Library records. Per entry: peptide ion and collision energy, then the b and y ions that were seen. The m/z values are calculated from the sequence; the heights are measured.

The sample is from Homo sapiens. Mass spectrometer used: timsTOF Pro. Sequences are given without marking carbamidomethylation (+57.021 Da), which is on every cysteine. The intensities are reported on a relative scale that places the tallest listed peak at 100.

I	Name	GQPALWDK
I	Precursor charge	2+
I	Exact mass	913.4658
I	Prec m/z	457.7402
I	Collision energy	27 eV
Product m/z,abundance [%],annotation
632.340,100.00,y5+
729.393,57.71,y6+
561.303,52.73,y4+
448.219,43.95,y3+
262.140,41.75,y2+
354.177,35.72,b4+
//

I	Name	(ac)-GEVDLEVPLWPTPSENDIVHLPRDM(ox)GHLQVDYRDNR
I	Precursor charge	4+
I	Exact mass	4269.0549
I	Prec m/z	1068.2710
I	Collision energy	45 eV
Product m/z,abundance [%],annotation
1240.621,100.00,b22++
443.177,93.31,b4+
1318.671,30.47,b23++
//

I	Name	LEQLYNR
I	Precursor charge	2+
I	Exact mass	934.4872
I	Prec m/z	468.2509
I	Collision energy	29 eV
Product m/z,abundance [%],annotation
289.162,100.00,y2+
822.410,79.83,y6+
484.277,70.61,b4+
452.225,65.53,y3+
693.368,58.84,y5+
565.309,45.39,y4+
//